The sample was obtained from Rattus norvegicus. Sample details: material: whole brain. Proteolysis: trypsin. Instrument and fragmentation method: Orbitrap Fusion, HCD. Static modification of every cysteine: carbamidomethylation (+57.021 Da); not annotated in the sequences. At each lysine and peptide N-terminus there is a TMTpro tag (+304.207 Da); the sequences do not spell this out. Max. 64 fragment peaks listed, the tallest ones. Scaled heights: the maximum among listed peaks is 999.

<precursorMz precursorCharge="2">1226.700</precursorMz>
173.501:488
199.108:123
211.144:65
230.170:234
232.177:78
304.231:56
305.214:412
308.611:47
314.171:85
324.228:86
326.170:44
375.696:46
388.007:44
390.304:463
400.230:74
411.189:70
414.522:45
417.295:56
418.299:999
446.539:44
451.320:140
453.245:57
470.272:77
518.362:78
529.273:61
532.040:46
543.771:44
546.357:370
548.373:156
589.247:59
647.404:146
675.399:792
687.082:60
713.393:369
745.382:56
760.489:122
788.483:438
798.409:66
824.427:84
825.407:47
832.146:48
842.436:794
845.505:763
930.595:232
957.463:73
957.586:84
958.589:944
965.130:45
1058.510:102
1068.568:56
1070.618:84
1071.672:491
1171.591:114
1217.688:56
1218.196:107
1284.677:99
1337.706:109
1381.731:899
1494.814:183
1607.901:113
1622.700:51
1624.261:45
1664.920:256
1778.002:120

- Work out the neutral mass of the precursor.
  That works out to 2451.385 Da: (m/z − 1.00728) × 2.

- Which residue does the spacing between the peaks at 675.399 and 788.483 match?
  Observed 113.084, residue mass 113.084, matched to leucine or isoleucine (L/I).

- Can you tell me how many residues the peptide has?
  Its length is 20 residues.

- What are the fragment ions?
  314.171: y3 +PTP; 470.272: y4 +R; 713.393: y7 +GSV; 842.436: y8 +E; 957.463: y9 +D; 1058.510: y10 +T; 1171.591: y11 +L; 1284.677: y12 +L; 1381.731: y13 +P; 1494.814: y14 +L; 1607.901: y15 +L; 1664.920: y16 +G; 1778.002: y17 +L; 418.299: b1 +L; 546.357: b2 +Q; 675.399: b3 +E; 788.483: b4 +L; 845.505: b5 +G; 958.589: b6 +L; 1071.672: b7 +L; 199.108: y2-H2O; 453.245: y4-NH3; 824.427: y8-H2O; 825.407: y8-NH3; 390.304: a1; 518.362: a2; 647.404: a3; 760.489: a4; 930.595: a6; 1217.688: parent-H2O(2+); 1218.196: parent-NH3(2+); 211.144: int LP; 324.228: int LLP; 400.230: int GSVR; 305.214: whole tag

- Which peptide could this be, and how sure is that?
  LQELGLLPLLTDEGSVRPTP (0.99)

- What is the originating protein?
  Single-strand selective monofunctional uracil-DNA glycosylase (Smug1, Q811Q1), residues 259 to 278.

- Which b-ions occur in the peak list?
  b1, b2, b3, b4, b5, b6 and b7.